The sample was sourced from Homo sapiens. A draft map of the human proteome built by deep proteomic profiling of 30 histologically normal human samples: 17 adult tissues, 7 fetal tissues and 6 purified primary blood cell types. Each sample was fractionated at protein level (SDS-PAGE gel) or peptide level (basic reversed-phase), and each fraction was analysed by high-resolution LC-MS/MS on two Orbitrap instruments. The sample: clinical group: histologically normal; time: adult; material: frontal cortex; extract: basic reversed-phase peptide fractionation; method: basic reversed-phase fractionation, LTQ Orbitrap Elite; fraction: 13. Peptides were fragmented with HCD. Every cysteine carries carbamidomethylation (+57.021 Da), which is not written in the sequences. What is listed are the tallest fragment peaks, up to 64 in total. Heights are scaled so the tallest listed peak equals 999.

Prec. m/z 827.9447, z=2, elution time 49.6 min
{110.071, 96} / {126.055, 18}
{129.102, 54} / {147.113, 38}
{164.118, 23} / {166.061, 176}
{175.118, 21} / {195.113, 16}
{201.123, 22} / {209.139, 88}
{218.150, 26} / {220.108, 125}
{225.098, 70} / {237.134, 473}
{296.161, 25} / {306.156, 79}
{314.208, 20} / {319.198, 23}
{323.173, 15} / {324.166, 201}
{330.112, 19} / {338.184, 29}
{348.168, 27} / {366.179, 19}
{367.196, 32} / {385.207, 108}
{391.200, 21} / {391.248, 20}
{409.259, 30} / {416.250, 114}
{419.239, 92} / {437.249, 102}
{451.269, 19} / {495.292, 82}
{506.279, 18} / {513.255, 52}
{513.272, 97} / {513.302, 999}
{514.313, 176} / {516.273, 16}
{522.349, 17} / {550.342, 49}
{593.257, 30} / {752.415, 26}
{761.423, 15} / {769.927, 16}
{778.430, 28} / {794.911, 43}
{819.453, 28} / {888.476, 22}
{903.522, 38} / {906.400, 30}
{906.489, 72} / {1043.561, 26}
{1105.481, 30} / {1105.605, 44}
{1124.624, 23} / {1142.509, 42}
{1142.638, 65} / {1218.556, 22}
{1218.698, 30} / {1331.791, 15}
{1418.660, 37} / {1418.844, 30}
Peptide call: VHSLISDFKDPPTAK
Estimated probability: 0.99
Modified residues: none
Theoretical neutral mass: 1653.8726 Da
Precursor error: +1.3 ppm
Bond coverage: 8 of 14
Protein: Syntaxin-binding protein 1 (STXBP1, P61764)
Location: 84-98
Organism: Homo sapiens
Order taken from the database: V1-H2, I5-D10
Matched peaks:
{110.071, 96} <Imm-H> / {126.055, 18} <n/a>
{129.102, 54} <y1-H2O+> / {147.113, 38} <y1+>
{164.118, 23} <n/a> / {166.061, 176} <n/a>
{175.118, 21} <n/a> / {195.113, 16} <internal PP>
{201.123, 22} <y2-NH3+> / {209.139, 88} <a2+>
{218.150, 26} <y2+> / {220.108, 125} <n/a>
{225.098, 70} <internal HS> / {237.134, 473} <b2+>
{296.161, 25} <internal PPT> / {306.156, 79} <b3-H2O+>
{314.208, 20} <internal SLI> / {319.198, 23} <y3+>
{323.173, 15} <n/a> / {324.166, 201} <b3+>
{330.112, 19} <n/a> / {338.184, 29} <internal HSL>
{348.168, 27} <n/a> / {366.179, 19} <n/a>
{367.196, 32} <internal PPTA> / {385.207, 108} <n/a>
{391.200, 21} <internal DFK> / {391.248, 20} <n/a>
{409.259, 30} <n/a> / {416.250, 114} <y4+>
{419.239, 92} <b4-H2O+> / {437.249, 102} <b4+>
{451.269, 19} <internal HSLI> / {495.292, 82} <y5-H2O+>
{506.279, 18} <n/a> / {513.255, 52} <n/a>
{513.272, 97} <n/a> / {513.302, 999} <y5+>
{514.313, 176} <n/a> / {516.273, 16} <n/a>
{522.349, 17} <n/a> / {550.342, 49} <n/a>
{593.257, 30} <n/a> / {752.415, 26} <n/a>
{761.423, 15} <n/a> / {769.927, 16} <n/a>
{778.430, 28} <n/a> / {794.911, 43} <n/a>
{819.453, 28} <n/a> / {888.476, 22} <n/a>
{903.522, 38} <n/a> / {906.400, 30} <n/a>
{906.489, 72} <n/a> / {1043.561, 26} <n/a>
{1105.481, 30} <n/a> / {1105.605, 44} <n/a>
{1124.624, 23} <n/a> / {1142.509, 42} <n/a>
{1142.638, 65} <n/a> / {1218.556, 22} <n/a>
{1218.698, 30} <n/a> / {1331.791, 15} <n/a>
{1418.660, 37} <n/a> / {1418.844, 30} <n/a>